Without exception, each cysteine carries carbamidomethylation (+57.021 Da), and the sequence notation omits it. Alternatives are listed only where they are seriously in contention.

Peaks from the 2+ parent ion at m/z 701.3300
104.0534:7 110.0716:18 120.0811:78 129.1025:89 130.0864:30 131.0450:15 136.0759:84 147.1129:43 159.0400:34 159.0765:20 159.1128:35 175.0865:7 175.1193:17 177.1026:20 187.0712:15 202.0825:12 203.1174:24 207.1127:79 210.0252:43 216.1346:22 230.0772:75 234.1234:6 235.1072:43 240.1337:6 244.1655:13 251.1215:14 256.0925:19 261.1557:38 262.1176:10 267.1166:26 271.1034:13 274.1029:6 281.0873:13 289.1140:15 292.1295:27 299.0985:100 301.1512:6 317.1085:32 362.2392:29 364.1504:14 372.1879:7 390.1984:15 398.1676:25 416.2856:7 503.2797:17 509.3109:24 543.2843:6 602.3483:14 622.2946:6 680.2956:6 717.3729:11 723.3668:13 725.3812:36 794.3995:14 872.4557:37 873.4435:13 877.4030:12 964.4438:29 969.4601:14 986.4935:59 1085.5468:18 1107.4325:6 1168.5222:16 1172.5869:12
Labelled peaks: 147.1129: y1 +K | 362.2392: y3 +SK | 509.3109: y4 +F | 725.3812: y6 +SE | 872.4557: y7 +F | 986.4935: y8 +N | 543.2843: y9^2+ +V | 1172.5869: y10 +S | 159.0400: b1 +(carb)-D | 230.0772: b2 +A | 317.1085: b3 +S | 129.1025: y1-H2O | 130.0864: y1-NH3 | 969.4601: y8-NH3 | 299.0985: b3-H2O | 398.1676: b4-H2O | 131.0450: a1 | 202.0825: a2 | 289.1140: a3 | 159.0765: internal AS | 207.1127: internal FS-CO | 216.1346: internal SK | 234.1234: internal NF-CO | 235.1072: internal FS | 262.1176: internal NF | 301.1512: internal SVN | 364.1504: internal FSE | 372.1879: internal ASVN | 120.0811: imm(F)
Top hit: (carb)-DASVNFSEFSKK
Chance of being right: 90%
Modified residues: carbamylation on the N-terminus
Formula: C61H92N16O22
Monoisotopic mass: 1400.6572 Da
Precursor error: -8.4 ppm
Explained intensity: 60%
Taxon: Homo sapiens

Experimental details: The sample was prepared from Homo sapiens. The sample: material: lung tissue; clinical group: lung squamous cell carcinoma tumor; method: label-free LC-MS/MS, Q Exactive, basic reversed-phase fractionation; fraction: bRPLC fraction 10. Fragmentation used: HCD.